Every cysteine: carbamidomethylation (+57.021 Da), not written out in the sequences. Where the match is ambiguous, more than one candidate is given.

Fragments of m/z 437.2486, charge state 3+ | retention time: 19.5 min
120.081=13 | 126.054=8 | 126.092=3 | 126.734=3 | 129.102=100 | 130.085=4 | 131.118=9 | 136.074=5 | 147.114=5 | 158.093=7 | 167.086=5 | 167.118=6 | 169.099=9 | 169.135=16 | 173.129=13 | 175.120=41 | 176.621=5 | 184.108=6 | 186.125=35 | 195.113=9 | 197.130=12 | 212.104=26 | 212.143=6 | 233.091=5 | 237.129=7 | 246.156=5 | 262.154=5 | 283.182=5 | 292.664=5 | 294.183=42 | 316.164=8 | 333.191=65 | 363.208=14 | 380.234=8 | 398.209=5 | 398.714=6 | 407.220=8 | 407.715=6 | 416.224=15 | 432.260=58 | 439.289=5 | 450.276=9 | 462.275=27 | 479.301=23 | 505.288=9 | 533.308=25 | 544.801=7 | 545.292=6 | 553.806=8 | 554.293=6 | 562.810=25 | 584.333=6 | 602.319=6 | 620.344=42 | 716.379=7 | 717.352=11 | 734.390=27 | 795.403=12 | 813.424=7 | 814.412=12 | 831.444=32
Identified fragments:
175.120 → y(1)
246.156 → y(2)
333.191 → y(3)
432.260 → y(4)
533.308 → y(5)
620.344 → y(6)
734.390 → y(7)
831.444 → y(8)
416.224 → y(8) 2+
562.810 → y(11) 2+
186.125 → b(2)
283.182 → b(3)
380.234 → b(4)
479.301 → b(5)
158.093 → y(1)-NH3
316.164 → y(3)-NH3
602.319 → y(6)-H2O
716.379 → y(7)-H2O
717.352 → y(7)-NH3
813.424 → y(8)-H2O
814.412 → y(8)-NH3
407.220 → y(8)-H2O 2+
407.715 → y(8)-NH3 2+
505.288 → y(10)-H2O 2+
553.806 → y(11)-H2O 2+
554.293 → y(11)-NH3 2+
169.099 → b(2)-NH3
363.208 → b(4)-NH3
462.275 → b(5)-NH3
167.118 → internal-PP-CO
169.135 → internal-PV-CO
184.108 → internal-PN-CO
195.113 → internal-PP
197.130 → internal-PV
212.104 → internal-PN
294.183 → internal-PPV
398.209 → internal-VPNS
Proposed sequence: GKPPVPNSTVSAR
Confidence: secure
Competing matches: none in contention
Modifications: none
Elemental formula: C56H96N18O18
Calculated mass: 1308.7150 Da
Error: +6.8 ppm
Cleavages seen: 11 of 12
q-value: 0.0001
Protein: Treacle protein (Tcof1, O08784)
Location: 715-727
Species: Mus musculus
Measured neutral mass: 1308.724 Da
Stretches of unproven order: G1-K2

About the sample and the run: Derived from Mus musculus. Protease for the digest: trypsin. Peptides were fragmented with HCD.